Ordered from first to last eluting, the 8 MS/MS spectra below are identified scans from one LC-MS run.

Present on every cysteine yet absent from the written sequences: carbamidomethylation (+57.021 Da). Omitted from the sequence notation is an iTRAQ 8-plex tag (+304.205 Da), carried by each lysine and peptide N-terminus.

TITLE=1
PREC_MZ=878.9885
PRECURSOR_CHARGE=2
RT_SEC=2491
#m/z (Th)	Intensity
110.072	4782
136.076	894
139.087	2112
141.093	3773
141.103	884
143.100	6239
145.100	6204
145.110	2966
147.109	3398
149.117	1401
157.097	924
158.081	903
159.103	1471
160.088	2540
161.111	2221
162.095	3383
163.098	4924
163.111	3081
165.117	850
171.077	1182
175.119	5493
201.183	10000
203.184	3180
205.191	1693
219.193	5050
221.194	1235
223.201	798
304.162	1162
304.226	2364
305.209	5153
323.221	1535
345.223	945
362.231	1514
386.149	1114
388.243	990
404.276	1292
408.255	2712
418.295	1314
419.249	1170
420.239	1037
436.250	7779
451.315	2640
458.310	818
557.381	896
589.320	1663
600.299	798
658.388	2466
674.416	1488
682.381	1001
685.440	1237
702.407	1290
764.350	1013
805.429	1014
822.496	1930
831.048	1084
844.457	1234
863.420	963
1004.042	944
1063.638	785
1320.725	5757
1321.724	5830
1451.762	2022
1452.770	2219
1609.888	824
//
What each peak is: 175.119 [y1 +R]; 345.223 [y3 +VA]; 458.310 [y4 +I]; 557.381 [y5 +V]; 685.440 [y6 +Q]; 822.496 [y7 +H]; 1063.638 [y9 +QL]; 1320.725 [y11 +PC]; 436.250 [b1 +M]; 600.299 [b7 2+]; 408.255 [a1]; 386.149 [int(PCQ)]; 764.350 [int(PCQLHQ)]; 110.072 [imm. H]; 1321.724 [y11 M+1]
Possible sequences:
1. MPCQLHQVIVAR at M+1 (prob. 99%)
Modifications: only the fixed ones
Monoisotopic mass: 1754.9591 Da
Cleavages seen: 8 of 11

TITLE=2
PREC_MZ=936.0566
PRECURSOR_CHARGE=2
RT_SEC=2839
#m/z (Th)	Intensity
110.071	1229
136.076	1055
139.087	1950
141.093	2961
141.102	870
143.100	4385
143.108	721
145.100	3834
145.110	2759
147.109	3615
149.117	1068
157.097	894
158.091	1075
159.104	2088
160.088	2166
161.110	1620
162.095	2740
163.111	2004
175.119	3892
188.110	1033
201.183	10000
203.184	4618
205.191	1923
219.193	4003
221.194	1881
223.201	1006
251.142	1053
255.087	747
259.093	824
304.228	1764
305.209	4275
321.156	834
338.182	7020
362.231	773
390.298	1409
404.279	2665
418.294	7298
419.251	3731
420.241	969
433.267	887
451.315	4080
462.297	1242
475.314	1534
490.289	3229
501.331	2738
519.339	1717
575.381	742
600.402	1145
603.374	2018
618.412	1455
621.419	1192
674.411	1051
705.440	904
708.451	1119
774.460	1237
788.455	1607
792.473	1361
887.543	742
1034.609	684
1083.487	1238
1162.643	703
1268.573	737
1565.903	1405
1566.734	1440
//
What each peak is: 451.315 [y1 +K]; 621.419 [y3 +GL]; 708.451 [y4 +S]; 418.294 [b1 +L]; 519.339 [b2 +T]; 618.412 [b3 +V]; 705.440 [b4 +S]; 792.473 [b5 +S]; 501.331 [b2-H2O]; 600.402 [b3-H2O]; 774.460 [b5-H2O]; 887.543 [b6-H2O]; 390.298 [a1]; 305.209 [cleaved tag]
Possible sequences:
1. LTVSSLQESGLK at M+1 (prob. 98%)
Modifications: only the fixed ones
Monoisotopic mass: 1869.1033 Da
Cleavages seen: 8 of 11

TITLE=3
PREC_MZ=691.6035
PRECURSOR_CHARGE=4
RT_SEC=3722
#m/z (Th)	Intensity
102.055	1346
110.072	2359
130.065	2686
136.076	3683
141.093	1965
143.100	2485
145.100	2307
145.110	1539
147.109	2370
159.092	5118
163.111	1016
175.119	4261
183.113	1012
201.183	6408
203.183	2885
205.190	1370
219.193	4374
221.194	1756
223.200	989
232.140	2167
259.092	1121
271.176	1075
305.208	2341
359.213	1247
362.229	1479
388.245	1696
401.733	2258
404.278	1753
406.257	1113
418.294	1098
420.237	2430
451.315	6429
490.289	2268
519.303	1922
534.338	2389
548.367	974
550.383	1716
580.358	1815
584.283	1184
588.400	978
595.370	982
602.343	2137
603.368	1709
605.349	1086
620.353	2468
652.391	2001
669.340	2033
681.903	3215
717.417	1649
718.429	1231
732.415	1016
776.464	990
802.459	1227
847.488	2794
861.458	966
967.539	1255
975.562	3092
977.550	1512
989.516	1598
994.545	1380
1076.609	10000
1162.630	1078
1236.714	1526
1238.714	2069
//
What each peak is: 451.315 [y1 +K]; 595.370 [y3 +GS]; 652.391 [y4 +G]; 362.229 [b1 +G]; 490.289 [b2 +Q]; 603.368 [b3 +I]; 732.415 [b4 +E]; 861.458 [b5 +E]; 989.516 [b7 +AG]; 102.055 [imm. E]; 136.076 [imm. Y]; 159.092 [imm. W]; 305.208 [cleaved tag]
Possible sequences:
1. GQIEEAGWSYVGGWTGQGGSK at M+1 (prob. 90%)
Modifications: only the fixed ones
Monoisotopic mass: 2761.3921 Da
Cleavages seen: 9 of 20

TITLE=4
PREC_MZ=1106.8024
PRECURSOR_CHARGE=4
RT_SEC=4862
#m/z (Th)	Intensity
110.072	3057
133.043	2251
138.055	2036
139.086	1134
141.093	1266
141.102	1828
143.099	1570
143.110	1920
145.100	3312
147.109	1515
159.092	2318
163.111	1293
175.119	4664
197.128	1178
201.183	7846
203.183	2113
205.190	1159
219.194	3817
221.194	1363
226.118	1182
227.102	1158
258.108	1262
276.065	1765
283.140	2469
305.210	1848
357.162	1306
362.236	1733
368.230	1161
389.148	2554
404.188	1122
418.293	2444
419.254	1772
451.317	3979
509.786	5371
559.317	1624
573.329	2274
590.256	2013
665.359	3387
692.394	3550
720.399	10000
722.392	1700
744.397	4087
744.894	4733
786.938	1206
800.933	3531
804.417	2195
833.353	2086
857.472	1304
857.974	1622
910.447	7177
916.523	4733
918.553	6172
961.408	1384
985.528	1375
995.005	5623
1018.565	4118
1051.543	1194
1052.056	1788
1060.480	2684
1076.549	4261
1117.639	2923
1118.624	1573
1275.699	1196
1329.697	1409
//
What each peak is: 175.119 [y1 +R]; 404.188 [y3 +ND]; 590.256 [y5 +GE]; 833.353 [y7 +GW]; 961.408 [y8 +Q]; 1060.480 [y9 +V]; 804.417 [y11 2+ +KD]; 910.447 [y13 2+ +PD]; 418.293 [b1 +I]; 1018.565 [b6]; 509.786 [b6 2+]; 1117.639 [b7 +V]; 559.317 [b7 2+]; 1329.697 [b9 +PD]; 665.359 [b9 2+]; 744.397 [b11 2+ +TG]; 800.933 [b12 2+ +L]; 857.472 [b13 2+ +L]; 995.005 [b15 2+ +CD]; 1051.543 [b16 2+ +L]; 389.148 [int(LCD)]; 133.043 [imm. C(cam)]; 159.092 [imm. W]; 305.210 [cleaved tag]; 744.894 [b11 2+ M+1]; 857.974 [b13 2+ M+1]
Possible sequences:
1. IMRPTDVPDTGLLCDLLWSDPDKDVQGWGENDR at M+2 (prob. 99%)
Modifications: only the fixed ones
Monoisotopic mass: 4421.1881 Da
Cleavages seen: 17 of 32

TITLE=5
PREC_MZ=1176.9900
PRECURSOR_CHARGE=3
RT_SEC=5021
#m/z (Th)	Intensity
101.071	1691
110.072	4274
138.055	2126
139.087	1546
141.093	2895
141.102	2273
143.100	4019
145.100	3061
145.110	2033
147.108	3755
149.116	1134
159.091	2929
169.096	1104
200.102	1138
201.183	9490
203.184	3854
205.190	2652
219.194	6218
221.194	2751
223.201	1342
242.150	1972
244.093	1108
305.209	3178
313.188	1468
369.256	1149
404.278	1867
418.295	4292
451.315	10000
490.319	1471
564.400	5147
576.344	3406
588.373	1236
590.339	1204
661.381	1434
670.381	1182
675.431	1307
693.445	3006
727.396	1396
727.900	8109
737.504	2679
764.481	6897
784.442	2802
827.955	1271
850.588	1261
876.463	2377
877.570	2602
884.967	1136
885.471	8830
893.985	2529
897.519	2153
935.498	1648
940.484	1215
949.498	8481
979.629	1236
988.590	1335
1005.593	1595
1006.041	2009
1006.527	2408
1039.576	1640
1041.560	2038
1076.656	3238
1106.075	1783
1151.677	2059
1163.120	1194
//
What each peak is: 451.315 [y1 +K]; 564.400 [y2 +L]; 693.445 [y3 +E]; 764.481 [y4 +A]; 877.570 [y5 +I]; 1076.656 [y7 +AQ]; 737.504 [b1 +K]; 369.256 [b1 2+]; 850.588 [b2 +L]; 979.629 [b3 +E]; 490.319 [b3 2+]; 1151.677 [b5 +GD]; 576.344 [b5 2+]; 670.381 [b7 2+ +ST]; 727.900 [b8 2+ +D]; 784.442 [b9 2+ +L]; 827.955 [b10 2+ +S]; 885.471 [b11 2+ +D]; 949.498 [b12 2+ +Q]; 1006.041 [b13 2+ +I]; 1041.560 [b14 2+ +A]; 1106.075 [b15 2+ +E]; 675.431 [y3-H2O]; 988.590 [y6-NH3]; 661.381 [b7-H2O 2+]; 876.463 [b11-H2O 2+]; 940.484 [b12-H2O 2+]; 200.102 [int(QA)]; 242.150 [int(QI)]; 244.093 [int(DQ)]; 313.188 [int(QIA)]; 101.071 [imm. Q]; 305.209 [cleaved tag]
Possible sequences:
1. KLEGDSTDLSDQIAELQAQIAELK at M+1 (prob. 98%)
Modifications: only the fixed ones
Monoisotopic mass: 3526.9498 Da
Cleavages seen: 19 of 23

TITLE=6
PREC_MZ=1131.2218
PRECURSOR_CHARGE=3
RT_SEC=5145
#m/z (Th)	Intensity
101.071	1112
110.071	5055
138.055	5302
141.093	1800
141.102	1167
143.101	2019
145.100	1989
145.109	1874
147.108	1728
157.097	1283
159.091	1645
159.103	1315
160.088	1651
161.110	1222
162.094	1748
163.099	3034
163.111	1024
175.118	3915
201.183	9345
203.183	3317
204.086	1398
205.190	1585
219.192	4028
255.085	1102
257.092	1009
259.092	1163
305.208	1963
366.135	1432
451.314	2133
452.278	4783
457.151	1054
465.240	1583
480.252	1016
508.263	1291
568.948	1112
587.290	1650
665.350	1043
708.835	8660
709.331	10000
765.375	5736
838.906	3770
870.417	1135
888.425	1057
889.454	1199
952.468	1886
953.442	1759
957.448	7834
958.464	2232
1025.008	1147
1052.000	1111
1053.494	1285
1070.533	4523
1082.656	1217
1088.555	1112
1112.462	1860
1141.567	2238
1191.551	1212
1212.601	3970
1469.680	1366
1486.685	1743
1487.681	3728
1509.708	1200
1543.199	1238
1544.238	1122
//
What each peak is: 175.118 [y1 +R]; 508.263 [y3 +WF]; 870.417 [y7]; 957.448 [y8 +S]; 1070.533 [y9 +L]; 1141.567 [y10 +A]; 1212.601 [y11 +A]; 1486.685 [y13 +NC]; 1469.680 [y25 2+]; 452.278 [b1 +F]; 587.290 [b7 2+]; 708.835 [b9 2+ +QD]; 765.375 [b10 2+ +L]; 838.906 [b11 2+ +F]; 952.468 [b13 2+ +VQ]; 709.331 [y5-NH3]; 1053.494 [y9-NH3]; 101.071 [imm. Q]; 159.091 [imm. W]; 305.208 [cleaved tag]; 1487.681 [y13 M+1]
Possible sequences:
1. FSTFDRDQDLFVQNCAALSSGAFWFR at M+2 (prob. 98%)
Modifications: only the fixed ones
Monoisotopic mass: 3388.6242 Da
Cleavages seen: 13 of 25

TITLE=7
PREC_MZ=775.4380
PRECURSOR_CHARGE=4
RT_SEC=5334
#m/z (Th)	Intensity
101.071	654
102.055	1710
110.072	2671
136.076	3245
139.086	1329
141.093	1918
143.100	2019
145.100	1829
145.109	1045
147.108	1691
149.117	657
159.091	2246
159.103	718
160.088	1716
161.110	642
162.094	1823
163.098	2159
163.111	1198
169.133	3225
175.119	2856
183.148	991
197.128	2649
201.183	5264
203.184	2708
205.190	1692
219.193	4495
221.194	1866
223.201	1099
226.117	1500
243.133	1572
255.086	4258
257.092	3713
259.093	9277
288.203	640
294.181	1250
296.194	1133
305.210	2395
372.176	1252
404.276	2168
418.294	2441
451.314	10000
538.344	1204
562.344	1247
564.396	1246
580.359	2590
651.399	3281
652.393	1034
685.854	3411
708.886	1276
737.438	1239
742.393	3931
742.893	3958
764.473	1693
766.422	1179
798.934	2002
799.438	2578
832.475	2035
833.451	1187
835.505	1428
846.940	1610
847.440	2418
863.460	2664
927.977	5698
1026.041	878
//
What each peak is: 451.314 [y1 +K]; 580.359 [y2 +E]; 651.399 [y3 +A]; 764.473 [y4 +L]; 835.505 [y5 +A]; 833.451 [b4]; 685.854 [b9 2+]; 742.393 [b10 2+ +L]; 798.934 [b11 2+ +L]; 863.460 [b12 2+ +E]; 927.977 [b13 2+ +E]; 1026.041 [b15 2+ +PV]; 562.344 [y2-H2O]; 296.194 [int(PVV)]; 372.176 [int(LEE)]; 102.055 [imm. E]; 159.091 [imm. W]; 305.210 [cleaved tag]; 742.893 [b10 2+ M+1]; 799.438 [b11 2+ M+1]
Possible sequences:
1. AWRDPDEPVLLEEPVVLALAEK at M+1 (prob. 99%)
Modifications: only the fixed ones
Monoisotopic mass: 3096.7321 Da
Cleavages seen: 12 of 21

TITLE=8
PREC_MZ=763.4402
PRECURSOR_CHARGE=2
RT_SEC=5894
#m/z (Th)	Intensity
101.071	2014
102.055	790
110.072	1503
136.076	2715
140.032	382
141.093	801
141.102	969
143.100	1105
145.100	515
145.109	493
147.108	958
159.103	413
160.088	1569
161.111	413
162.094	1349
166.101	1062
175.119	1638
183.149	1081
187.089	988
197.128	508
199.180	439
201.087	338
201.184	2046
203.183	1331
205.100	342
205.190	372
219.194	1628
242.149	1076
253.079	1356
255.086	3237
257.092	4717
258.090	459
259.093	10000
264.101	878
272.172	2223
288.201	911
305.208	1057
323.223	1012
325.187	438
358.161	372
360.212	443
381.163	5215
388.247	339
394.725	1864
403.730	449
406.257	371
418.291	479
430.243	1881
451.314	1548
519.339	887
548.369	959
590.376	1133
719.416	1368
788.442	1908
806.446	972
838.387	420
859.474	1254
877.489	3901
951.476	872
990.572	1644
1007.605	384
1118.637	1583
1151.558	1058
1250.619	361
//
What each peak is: 406.257 [b1 +T]; 519.339 [b2 +L]; 590.376 [b3 +A]; 719.416 [b4 +E]; 806.446 [b5 +S]; 877.489 [b6 +A]; 990.572 [b7 +L]; 1118.637 [b8 +Q]; 788.442 [b5-H2O]; 859.474 [b6-H2O]; 101.071 [imm. Q]; 102.055 [imm. E]; 136.076 [imm. Y]; 305.208 [cleaved tag]
Possible sequences:
1. TLAESALQLLY (prob. 99%)
Modifications: only the fixed ones
Monoisotopic mass: 1524.8706 Da
Precursor error: -3.1 ppm
Cleavages seen: 8 of 10

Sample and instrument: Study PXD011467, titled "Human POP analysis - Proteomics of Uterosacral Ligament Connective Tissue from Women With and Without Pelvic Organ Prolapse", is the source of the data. In terms of species, the sample is from Homo sapiens. Tissue ground in liquid nitrogen, extracted in SDS/DTT/Tris buffer at 95 °C with sonication, tryptic digestion, iTRAQ labelling, LC-MS/MS on a Q Exactive. Digestion protease: trypsin. Spectrometer: Q Exactive.